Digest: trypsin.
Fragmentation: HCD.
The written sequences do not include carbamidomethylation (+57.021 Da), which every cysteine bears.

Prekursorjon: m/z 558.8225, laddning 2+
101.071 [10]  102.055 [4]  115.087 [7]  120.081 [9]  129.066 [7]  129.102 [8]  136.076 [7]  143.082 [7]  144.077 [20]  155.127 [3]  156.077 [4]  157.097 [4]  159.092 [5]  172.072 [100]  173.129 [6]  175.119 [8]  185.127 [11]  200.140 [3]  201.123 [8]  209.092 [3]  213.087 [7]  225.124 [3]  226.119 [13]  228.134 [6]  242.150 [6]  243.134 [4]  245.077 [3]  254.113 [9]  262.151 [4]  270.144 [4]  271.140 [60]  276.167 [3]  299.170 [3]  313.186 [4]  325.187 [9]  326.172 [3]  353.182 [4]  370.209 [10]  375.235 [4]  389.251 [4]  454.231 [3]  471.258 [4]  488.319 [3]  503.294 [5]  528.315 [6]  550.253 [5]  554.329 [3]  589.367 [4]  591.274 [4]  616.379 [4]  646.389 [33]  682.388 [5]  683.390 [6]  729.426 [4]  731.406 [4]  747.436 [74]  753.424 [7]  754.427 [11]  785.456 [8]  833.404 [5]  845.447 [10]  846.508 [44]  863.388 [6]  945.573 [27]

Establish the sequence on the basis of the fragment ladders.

Precursor m/z = 558.8225, charge = 2+, neutral mass = 1115.630 Da.

y ladder from the C-terminus, baseline water + proton = 19.018:
y1 175.119: +156.101 = R
y2 276.167: +101.048 = T
y3 389.251: +113.084 = L/I
y4 488.319: +99.068 = V
y5 589.367: +101.048 = T
y6 646.389: +57.022 = G
y7 747.436: +101.047 = T
y8 846.508: +99.072 = V
y9 945.573: +99.065 = V
Beyond the last y ion, up to the whole peptide (MH+): 171.06 = a gap that fits G + N (order open)

The b ladder begins at 1.007 (a proton) and is read from the N-terminus:
b 172.072: +171.065 = a gap that fits G + N (order open)
b 271.140: +99.068 = V
b 370.209: +99.069 = V
b 471.258: +101.049 = T

These singly charged ions give only part of the sequence: [gap 171.065]VVTGTVLTR. L = Leu or Ile.

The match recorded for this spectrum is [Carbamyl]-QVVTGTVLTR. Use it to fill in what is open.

171.065 = [Carbamyl]-Q (calculated 171.064)
Its calculated mass is 1115.630 Da, and the precursor gives 1115.630.

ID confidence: confident
Ion assignments: 101.071 = imm Q, 144.077 = a1, 172.072 = b1, 173.129 = internal VT-28, 175.119 = y1, 201.123 = internal VT, 254.113 = b2-17, 271.140 = b2, 276.167 = y2, 353.182 = b3-17, 370.209 = b3, 389.251 = y3, 454.231 = b4-17, 471.258 = b4, 488.319 = y4, 589.367 = y5, 646.389 = y6, 729.426 = y7-18, 747.436 = y7, 846.508 = y8, 945.573 = y9